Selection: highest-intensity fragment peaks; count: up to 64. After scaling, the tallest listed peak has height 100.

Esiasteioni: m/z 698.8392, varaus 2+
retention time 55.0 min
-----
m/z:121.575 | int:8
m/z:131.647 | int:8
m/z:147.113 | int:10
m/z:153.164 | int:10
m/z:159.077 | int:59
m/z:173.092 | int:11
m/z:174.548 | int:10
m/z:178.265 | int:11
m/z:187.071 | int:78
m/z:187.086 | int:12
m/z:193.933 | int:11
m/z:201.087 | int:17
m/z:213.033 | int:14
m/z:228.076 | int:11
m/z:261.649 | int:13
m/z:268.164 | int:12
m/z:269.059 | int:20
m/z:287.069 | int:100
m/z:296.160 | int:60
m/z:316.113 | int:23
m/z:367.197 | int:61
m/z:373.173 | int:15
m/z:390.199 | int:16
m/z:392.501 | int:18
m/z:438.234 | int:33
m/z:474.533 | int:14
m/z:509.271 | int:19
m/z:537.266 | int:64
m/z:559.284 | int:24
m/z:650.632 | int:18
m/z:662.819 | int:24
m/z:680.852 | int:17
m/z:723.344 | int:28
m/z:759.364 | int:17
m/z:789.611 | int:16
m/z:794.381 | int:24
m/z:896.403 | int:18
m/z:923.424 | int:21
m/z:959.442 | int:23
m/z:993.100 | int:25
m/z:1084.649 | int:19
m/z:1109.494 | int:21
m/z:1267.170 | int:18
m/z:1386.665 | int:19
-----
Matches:
- [-17.0265]-QLAAAAEAEPGETR (0.90)
Calculated monoisotopic mass: 1395.6630 Da
Mass error: +0.6 ppm
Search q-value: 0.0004
Protein: Chaperone protein ClpB (clpB, A0A2K8U632)
Location: 513-526
Order taken from the database: Q1-A3, A8-E9, P10-R14
Annotation: {"268.164": "a_3+", "296.160": "b_3+", "367.197": "b_4+", "438.234": "b_5+", "509.271": "b_6+", "559.284": "y_5+", "759.364": "y_7+", "959.442": "y_9+"}

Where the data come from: The sample comes from Candidatus Thiodictyon syntrophicum str. Cad16. Sample conditions: strain: Cad16T; genome: GCA_002813775.1; material: cells from in situ dialysis bag culture; medium: autotrophic Pfennig's medium II; setting: Lake Cadagno chemocline, in situ. Protein cleavage by trypsin. Spectra were recorded on Q Exactive using HCD fragmentation.